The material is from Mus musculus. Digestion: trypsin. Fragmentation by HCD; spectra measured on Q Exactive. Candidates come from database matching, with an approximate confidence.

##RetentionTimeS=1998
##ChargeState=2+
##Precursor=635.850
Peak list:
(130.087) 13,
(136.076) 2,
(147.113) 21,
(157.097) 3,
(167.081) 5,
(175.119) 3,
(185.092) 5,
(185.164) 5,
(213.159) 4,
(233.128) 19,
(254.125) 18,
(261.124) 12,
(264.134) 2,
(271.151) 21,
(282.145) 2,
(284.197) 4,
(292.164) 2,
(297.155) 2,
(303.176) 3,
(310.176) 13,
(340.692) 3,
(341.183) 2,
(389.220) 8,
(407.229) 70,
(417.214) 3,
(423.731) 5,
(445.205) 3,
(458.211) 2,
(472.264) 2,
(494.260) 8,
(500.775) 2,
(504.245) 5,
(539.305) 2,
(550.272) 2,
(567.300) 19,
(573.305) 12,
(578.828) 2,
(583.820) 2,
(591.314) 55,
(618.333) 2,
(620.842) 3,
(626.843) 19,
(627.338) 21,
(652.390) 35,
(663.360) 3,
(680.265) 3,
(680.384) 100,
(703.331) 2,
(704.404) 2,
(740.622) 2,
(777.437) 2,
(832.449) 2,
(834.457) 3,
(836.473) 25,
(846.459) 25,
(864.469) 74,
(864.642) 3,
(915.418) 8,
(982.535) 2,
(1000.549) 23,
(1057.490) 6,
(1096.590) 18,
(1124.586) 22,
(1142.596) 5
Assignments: 147.113 = y_1 +K | 310.176 = y_2 +Y | 407.229 = y_3 +P | 494.260 = y_4 +S | 591.314 = y_5 +P | 704.404 = y_6 +I | 832.449 = y_8 +GA | 1000.549 = y_10 +PA | 500.775 = y_10++ | 578.828 = y_11++ +R | 271.151 = b_2 +NR | 567.300 = b_6 | 680.384 = b_7 +I | 340.692 = b_7++ | 777.437 = b_8 +P | 389.220 = b_8++ | 864.469 = b_9 +S | 1124.586 = b_11 +PY | 130.087 = y_1-NH3 | 292.164 = y_2-H2O | 573.305 = y_5-H2O | 982.535 = y_10-H2O | 254.125 = b_2-NH3 | 550.272 = b_6-NH3 | 663.360 = b_7-NH3 | 846.459 = b_9-H2O | 423.731 = b_9-H2O++ | 472.264 = b_10-H2O++ | 539.305 = a_6 | 652.390 = a_7 | 836.473 = a_9 | 1096.590 = a_11 | 626.843 = prec-H2O++ | 627.338 = prec-NH3++ | 157.097 = internal PS-CO | 167.081 = internal PS-H2O | 185.092 = internal PS | 233.128 = internal PY-CO | 261.124 = internal PY | 264.134 = internal PSP-H2O | 282.145 = internal PSP | 297.155 = internal PAGA | 445.205 = internal PSPY | 136.076 = immonium Y
Candidate: NRPAGAIPSPYK - 99%
Elemental formula: C57H91N17O16
Calculated monoisotopic mass: 1269.6830 Da
Matched intensity: 91%
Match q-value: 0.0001
From protein: Gremlin-2 (Grem2, O88273)
Position in protein: 24-35
Species: Mus musculus
Observed mass: 1269.685 Da